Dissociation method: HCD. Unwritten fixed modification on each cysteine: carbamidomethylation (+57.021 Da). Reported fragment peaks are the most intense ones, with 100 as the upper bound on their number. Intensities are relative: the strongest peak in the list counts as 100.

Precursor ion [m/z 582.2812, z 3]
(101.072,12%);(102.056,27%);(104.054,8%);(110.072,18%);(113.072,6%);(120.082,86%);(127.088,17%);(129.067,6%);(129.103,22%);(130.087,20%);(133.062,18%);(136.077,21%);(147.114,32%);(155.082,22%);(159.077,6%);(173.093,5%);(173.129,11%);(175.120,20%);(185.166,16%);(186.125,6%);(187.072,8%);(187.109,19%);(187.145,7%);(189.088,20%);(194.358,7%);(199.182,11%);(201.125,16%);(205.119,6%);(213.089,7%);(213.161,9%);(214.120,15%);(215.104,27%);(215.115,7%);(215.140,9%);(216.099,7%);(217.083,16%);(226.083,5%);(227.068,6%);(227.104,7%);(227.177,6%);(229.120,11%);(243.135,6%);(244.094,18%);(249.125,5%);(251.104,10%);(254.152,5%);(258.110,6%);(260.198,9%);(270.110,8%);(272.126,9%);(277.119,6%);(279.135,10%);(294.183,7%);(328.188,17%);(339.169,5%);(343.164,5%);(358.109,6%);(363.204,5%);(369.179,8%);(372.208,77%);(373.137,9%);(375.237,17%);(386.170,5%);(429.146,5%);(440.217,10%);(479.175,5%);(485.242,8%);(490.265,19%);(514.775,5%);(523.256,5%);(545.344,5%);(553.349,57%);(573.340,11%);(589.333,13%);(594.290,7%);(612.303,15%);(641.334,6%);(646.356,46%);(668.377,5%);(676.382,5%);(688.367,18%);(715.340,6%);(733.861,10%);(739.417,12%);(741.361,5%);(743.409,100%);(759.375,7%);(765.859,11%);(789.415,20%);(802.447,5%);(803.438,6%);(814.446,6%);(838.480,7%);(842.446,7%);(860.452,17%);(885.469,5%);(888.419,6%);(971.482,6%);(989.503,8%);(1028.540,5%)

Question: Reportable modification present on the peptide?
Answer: Modifications to report: none.

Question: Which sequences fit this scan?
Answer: GDVNVEMDAAPGVDLSR
ID confidence: confident, 99%

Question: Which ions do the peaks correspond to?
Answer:
mz,ion
175.120,y1
375.237,y3
490.265,y4
589.333,y5
646.356,y6
743.409,y7
372.208,y7²⁺
814.446,y8
272.126,b3
386.170,b4
485.242,b5
363.204,y7-H2O²⁺
254.152,int PGV
258.110,int DAA
328.188,int VDL
343.164,int NVE
369.179,int PGVD
102.056,imm E
104.054,imm M